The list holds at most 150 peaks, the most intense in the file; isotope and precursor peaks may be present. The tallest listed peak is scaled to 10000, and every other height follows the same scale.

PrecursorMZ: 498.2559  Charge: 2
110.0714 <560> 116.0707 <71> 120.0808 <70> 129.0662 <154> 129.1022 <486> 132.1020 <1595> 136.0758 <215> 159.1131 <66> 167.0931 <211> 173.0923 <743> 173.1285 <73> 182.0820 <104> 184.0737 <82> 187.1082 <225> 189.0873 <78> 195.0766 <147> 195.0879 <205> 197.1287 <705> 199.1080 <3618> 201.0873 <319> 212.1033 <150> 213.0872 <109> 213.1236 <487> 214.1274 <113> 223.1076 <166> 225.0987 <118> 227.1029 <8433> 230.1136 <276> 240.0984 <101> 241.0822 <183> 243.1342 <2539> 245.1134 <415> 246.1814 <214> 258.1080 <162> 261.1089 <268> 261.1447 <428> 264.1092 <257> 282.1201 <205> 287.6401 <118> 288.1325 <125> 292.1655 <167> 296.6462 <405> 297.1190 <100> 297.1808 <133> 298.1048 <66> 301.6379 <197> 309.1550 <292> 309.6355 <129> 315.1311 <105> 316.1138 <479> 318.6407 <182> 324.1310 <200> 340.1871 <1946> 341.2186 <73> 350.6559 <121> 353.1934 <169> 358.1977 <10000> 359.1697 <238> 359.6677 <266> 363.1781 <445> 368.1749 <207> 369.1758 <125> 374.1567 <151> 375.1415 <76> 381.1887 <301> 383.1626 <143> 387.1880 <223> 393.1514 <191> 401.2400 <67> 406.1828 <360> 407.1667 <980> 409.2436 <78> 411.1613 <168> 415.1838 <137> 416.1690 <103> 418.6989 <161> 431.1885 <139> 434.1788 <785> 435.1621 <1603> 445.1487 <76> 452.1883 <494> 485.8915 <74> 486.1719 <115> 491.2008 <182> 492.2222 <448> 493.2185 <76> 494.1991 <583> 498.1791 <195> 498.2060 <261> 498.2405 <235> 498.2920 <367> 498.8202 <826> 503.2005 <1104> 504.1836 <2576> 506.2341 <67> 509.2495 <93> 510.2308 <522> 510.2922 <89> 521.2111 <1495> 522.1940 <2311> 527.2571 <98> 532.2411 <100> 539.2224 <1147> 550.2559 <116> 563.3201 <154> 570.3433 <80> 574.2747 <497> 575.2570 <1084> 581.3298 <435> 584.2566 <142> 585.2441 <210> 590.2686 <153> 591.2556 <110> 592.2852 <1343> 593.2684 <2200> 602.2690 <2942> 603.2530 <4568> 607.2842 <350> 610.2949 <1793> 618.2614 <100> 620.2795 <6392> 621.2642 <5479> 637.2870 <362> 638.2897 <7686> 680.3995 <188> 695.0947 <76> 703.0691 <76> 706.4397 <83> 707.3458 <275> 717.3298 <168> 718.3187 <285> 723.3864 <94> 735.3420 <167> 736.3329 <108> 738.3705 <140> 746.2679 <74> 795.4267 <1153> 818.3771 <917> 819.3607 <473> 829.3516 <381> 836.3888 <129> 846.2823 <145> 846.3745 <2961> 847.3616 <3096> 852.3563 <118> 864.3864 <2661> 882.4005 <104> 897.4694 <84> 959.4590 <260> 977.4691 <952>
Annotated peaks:
| m/z | ion |
|---|---|
| 246.1814 | y2 +KV |
| 409.2436 | y3 +Y |
| 510.2922 | y4 +T |
| 581.3298 | y5 +A |
| 680.3995 | y6 +V |
| 795.4267 | y7 +D |
| 201.0873 | b2 +AE |
| 316.1138 | b3 +D |
| 415.1838 | b4 +V |
| 563.3201 | y5-H2O |
| 298.1048 | b3-H2O |
| 173.0923 | a2 |
| 387.1880 | a4 |
| 136.0758 | imm(Y) |
Interpretation: AEDVATYKV (probable, 90%)
Chemical formula: C44H70N10O16
Precursor error: +0.1 ppm
Intensity explained: 4%
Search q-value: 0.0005
From protein: Histone acetyltransferase KAT2A (KAT2A, Q92830)
Protein's organism: Homo sapiens
Neutral mass: 994.497 Da
Order not fixed by the main ion series: A1-E2, K8-V9
Probably mixed in: QEGHSVPEI [z=2] - y1 132.1020, b2 258.1080, y2 261.1447, b3 315.1311, y3 358.1977, b4 452.1883, b5 539.2224, b6 638.2897, b7 735.3420, b8 864.3864

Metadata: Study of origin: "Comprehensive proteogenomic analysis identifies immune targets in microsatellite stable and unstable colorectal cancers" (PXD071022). Sample species: Homo sapiens. Conditions of this sample: material: primary tumor tissue (large intestine); clinical group: mucinous adenocarcinoma; extract: HLA class I peptides (W6/32 immunoprecipitation). Prep note: protease digestion skipped. Run on Orbitrap Ascend.